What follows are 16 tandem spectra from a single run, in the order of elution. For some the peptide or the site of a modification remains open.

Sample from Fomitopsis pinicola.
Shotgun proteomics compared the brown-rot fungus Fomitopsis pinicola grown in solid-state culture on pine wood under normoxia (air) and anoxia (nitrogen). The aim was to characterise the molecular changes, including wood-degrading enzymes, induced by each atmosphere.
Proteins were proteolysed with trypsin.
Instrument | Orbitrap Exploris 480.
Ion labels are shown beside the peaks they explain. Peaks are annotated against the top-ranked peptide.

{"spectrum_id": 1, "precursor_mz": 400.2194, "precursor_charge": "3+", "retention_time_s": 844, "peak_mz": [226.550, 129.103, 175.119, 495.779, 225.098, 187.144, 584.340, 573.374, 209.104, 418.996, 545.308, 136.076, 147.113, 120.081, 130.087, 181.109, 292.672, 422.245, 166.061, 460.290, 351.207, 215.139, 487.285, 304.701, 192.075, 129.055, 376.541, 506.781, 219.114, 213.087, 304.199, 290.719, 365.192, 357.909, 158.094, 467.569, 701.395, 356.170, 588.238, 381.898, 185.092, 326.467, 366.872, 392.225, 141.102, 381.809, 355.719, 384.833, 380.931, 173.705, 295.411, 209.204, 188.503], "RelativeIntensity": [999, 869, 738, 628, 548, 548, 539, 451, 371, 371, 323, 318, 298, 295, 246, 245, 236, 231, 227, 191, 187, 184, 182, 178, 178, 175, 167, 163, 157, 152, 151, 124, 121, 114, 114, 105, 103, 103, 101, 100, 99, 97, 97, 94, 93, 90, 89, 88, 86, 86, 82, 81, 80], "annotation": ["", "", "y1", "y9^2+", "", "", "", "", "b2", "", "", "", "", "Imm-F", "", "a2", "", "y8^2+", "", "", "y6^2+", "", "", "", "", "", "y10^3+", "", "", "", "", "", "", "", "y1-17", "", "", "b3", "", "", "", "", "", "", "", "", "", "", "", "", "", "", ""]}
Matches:
  AHFAAPSSVRR - very likely
Theoretical neutral mass: 1197.6367 Da

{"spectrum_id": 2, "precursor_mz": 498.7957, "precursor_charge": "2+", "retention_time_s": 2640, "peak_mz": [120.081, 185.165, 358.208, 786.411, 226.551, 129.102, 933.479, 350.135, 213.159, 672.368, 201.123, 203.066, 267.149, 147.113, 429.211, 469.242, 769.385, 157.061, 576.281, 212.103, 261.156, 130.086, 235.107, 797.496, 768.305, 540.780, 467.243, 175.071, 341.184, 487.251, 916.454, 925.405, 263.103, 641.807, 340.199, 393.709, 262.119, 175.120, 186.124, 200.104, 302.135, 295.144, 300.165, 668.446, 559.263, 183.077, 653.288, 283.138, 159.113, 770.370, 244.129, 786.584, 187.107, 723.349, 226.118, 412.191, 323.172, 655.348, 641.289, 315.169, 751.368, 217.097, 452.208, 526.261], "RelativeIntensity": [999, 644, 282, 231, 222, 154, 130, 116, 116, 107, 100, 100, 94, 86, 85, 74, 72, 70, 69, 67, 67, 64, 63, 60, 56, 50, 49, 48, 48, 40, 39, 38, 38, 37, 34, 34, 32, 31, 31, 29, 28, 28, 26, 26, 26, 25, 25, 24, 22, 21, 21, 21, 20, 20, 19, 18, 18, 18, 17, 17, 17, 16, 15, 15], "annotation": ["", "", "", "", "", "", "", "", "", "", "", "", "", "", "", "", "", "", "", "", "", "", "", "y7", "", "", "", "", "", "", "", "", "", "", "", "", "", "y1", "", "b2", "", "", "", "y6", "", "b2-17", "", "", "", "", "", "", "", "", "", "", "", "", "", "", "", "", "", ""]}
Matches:
  AQEAVPLLR - very likely
Theoretical neutral mass: 995.5764 Da
Further peaks fit a co-eluting peptide: LVSDFFNGKEPNK (3+, m/z 498.92): y1 147.113, b2 213.159, y2 261.156, y3 358.208, y4 487.251, y6 672.368, y7 786.411, y8 933.479

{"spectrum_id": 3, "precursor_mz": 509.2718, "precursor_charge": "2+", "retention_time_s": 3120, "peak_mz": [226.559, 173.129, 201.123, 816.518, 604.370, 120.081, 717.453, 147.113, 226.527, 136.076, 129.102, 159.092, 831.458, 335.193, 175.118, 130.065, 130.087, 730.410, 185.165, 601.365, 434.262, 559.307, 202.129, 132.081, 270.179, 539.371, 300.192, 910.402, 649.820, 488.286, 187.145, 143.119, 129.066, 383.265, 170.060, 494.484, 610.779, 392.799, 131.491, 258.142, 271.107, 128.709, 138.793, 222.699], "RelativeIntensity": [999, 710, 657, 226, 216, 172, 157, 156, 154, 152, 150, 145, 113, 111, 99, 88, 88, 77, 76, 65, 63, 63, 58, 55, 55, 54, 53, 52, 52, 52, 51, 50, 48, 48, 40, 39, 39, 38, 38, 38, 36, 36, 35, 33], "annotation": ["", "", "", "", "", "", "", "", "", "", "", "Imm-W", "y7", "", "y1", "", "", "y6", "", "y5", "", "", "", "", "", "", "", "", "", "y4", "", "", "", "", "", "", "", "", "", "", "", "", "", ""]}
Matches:
  WTELEIAR - very likely
Theoretical neutral mass: 1016.5291 Da
Further peaks fit a co-eluting peptide: TVVLGIVSTK (2+, m/z 508.82): y1 147.113, b2 201.123, b3 300.192, y3 335.193, y4 434.262, y6 604.370, y7 717.453, y8 816.518

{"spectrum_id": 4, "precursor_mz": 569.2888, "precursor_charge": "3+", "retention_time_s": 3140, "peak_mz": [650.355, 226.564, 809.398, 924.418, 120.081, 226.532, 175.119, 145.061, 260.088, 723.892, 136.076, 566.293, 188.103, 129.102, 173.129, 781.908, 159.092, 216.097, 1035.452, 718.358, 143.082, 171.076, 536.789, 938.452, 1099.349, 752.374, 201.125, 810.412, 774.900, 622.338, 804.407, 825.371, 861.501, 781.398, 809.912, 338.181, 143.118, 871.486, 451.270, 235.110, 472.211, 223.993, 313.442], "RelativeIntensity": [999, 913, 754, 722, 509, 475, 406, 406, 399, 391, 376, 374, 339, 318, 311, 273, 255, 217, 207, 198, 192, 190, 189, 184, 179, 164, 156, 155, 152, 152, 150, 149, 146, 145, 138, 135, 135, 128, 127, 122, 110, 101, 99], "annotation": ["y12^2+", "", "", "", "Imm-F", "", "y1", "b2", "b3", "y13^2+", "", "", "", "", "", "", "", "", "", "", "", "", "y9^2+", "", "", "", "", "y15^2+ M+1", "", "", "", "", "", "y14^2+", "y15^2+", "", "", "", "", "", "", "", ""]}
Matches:
  SGDFGGIRLPETETAR - very likely
Theoretical neutral mass: 1704.8431 Da
Further peaks fit a co-eluting peptide: NTDGWDIYR (2+, m/z 570.26): b2 216.097, y2 338.181, y4 566.293, y5 752.374, y6 809.398, y7 924.418

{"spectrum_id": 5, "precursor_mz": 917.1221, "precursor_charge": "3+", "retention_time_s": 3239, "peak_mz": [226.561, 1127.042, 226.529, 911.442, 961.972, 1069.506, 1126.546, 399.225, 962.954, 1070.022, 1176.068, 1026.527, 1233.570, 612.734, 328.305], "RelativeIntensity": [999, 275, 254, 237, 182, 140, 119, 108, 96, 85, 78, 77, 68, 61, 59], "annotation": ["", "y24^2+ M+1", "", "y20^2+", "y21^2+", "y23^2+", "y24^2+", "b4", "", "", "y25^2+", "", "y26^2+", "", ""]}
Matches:
  LGIDVNSQTPGSSRPSSSLGGSFGAAGSR - toss-up

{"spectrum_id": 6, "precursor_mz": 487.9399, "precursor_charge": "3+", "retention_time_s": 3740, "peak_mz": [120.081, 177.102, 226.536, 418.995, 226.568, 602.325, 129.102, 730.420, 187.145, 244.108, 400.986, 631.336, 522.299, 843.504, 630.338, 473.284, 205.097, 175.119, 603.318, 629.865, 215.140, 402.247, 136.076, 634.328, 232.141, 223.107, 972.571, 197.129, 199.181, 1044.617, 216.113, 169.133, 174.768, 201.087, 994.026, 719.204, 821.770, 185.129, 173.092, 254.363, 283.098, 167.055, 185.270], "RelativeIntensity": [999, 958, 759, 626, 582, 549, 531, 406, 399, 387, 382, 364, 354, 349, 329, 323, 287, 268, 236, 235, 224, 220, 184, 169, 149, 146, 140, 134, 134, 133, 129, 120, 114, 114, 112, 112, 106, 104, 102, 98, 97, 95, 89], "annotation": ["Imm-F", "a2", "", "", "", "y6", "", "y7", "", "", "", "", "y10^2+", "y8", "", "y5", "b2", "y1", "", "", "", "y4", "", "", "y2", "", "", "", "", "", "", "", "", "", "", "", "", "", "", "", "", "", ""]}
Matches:
  GFTLAELKEAGIGR - near certain
Theoretical neutral mass: 1460.7987 Da

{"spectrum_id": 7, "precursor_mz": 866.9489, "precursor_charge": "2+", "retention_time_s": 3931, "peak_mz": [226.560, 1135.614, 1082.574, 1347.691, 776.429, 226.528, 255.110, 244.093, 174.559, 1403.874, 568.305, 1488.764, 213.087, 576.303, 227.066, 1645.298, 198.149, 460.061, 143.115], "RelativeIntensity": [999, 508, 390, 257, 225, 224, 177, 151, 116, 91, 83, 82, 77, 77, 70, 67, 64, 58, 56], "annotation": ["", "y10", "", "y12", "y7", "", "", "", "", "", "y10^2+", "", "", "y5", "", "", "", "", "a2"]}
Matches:
  IGGGTPDPYVSLSLSNR - very likely
Theoretical neutral mass: 1731.8792 Da

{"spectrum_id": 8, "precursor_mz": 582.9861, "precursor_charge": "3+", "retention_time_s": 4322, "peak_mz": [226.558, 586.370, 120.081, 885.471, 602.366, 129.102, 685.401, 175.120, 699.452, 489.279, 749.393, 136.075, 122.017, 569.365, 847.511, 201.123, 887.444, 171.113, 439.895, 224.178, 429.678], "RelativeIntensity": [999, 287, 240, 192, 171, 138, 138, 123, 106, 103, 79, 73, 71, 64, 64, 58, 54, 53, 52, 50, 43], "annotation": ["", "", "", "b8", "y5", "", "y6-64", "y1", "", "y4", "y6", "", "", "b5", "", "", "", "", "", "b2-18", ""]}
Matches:
  KLDVLSNDIM[Oxidation]INSLR - very likely
Theoretical neutral mass: 1745.9346 Da

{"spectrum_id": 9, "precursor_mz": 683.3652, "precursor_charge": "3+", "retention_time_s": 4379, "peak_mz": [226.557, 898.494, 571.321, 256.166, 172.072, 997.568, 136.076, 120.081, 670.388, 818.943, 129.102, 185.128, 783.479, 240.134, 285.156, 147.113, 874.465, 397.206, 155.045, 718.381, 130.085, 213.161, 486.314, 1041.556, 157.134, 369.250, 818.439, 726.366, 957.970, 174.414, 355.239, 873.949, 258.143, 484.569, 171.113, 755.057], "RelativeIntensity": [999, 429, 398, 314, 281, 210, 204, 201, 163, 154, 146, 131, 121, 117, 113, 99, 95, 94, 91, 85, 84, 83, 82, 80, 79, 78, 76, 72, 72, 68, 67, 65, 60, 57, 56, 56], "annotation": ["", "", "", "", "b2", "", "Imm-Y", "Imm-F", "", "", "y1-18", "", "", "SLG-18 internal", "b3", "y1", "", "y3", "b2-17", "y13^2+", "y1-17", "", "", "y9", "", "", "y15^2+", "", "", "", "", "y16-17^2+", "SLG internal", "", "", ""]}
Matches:
  GNLQSLGLSHGELVFVSYK - very likely
Theoretical neutral mass: 2047.0738 Da
Further peaks fit a co-eluting peptide: LAALVDIVPPTTR (2+, m/z 683.41): b2 185.128, b3 256.166, b4 369.250, y5 571.321, y6 670.388, y8 898.494, y9 997.568

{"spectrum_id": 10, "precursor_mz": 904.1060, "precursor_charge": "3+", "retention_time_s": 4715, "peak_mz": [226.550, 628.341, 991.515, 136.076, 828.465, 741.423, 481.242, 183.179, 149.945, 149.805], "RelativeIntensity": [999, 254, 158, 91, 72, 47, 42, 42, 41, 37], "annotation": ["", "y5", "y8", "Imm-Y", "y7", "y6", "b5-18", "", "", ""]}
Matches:
  ELGQAAQPDVAYDTM[Oxidation]IYSIPEVQR - toss-up

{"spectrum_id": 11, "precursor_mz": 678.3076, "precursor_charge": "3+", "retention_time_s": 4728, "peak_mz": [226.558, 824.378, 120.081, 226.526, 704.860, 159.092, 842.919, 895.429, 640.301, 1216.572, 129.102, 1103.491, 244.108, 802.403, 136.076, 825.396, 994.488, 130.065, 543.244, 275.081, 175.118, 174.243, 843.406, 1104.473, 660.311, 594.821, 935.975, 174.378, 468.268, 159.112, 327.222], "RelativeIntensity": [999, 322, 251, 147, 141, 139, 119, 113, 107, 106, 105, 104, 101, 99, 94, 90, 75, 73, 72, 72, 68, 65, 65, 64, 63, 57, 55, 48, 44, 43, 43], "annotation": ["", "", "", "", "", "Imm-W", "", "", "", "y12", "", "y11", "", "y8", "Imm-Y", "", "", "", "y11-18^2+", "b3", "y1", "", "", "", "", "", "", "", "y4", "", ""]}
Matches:
  C[Carbamidomethyl]GGWGWILGDEGGGYHVGR - very likely
Theoretical neutral mass: 2031.9010 Da

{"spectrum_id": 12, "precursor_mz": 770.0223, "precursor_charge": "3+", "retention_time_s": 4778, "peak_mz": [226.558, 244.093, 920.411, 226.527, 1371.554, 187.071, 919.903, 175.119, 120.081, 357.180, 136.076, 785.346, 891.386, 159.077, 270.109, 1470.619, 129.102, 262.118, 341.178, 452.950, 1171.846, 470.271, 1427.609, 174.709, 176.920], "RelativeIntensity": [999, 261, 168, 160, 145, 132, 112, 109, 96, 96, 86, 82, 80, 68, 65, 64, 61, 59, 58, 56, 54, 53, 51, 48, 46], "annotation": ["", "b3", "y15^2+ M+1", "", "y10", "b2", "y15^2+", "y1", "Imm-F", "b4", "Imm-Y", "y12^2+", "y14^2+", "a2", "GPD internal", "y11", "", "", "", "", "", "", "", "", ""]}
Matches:
  DAGLLGPDVVFSHC[Carbamidomethyl]NC[Carbamidomethyl]LYDR - very likely
Theoretical neutral mass: 2307.0412 Da

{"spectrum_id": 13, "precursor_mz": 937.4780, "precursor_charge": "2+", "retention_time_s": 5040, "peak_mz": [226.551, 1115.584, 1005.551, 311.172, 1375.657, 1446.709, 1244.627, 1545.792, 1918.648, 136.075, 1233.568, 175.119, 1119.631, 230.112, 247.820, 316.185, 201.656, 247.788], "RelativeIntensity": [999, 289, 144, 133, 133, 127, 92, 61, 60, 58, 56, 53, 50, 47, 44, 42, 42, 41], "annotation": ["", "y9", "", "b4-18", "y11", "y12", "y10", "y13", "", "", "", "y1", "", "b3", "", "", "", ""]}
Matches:
  AASVVAMEPSTLWQLDR - very likely
Theoretical neutral mass: 1872.9404 Da

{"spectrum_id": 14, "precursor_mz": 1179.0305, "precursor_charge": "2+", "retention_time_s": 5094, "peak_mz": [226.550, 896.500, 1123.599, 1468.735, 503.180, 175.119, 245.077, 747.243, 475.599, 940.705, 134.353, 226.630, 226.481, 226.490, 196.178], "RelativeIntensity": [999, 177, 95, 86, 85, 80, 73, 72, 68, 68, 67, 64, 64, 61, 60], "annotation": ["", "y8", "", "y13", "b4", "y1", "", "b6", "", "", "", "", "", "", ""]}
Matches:
  [Gln->pyro-Glu]-QFDEEDAAEESNISAELIAHR - very likely
Theoretical neutral mass: 2356.0455 Da

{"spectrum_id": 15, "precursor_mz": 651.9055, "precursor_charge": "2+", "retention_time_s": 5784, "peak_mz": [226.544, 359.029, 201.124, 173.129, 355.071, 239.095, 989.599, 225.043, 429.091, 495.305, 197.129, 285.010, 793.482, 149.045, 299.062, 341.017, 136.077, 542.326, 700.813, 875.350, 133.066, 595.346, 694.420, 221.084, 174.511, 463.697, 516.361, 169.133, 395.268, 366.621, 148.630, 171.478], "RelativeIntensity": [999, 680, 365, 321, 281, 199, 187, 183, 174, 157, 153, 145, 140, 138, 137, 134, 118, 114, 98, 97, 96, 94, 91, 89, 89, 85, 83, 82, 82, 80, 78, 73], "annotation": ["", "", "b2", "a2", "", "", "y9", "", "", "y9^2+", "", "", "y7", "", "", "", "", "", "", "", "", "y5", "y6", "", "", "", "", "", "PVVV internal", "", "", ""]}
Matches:
  SLLPVVVFTLSK - very likely
Theoretical neutral mass: 1301.7959 Da

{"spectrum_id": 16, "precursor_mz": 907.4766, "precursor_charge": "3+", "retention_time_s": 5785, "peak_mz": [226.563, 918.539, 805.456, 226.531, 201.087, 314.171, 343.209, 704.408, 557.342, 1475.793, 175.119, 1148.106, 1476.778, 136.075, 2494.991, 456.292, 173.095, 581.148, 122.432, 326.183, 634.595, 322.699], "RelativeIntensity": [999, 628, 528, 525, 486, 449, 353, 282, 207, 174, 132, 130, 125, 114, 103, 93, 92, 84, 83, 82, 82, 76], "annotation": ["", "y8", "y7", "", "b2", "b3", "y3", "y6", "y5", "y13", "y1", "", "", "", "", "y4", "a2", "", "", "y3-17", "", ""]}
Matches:
  AELLDAVEFEKETNNVITFTIPAR - very likely
Theoretical neutral mass: 2719.4069 Da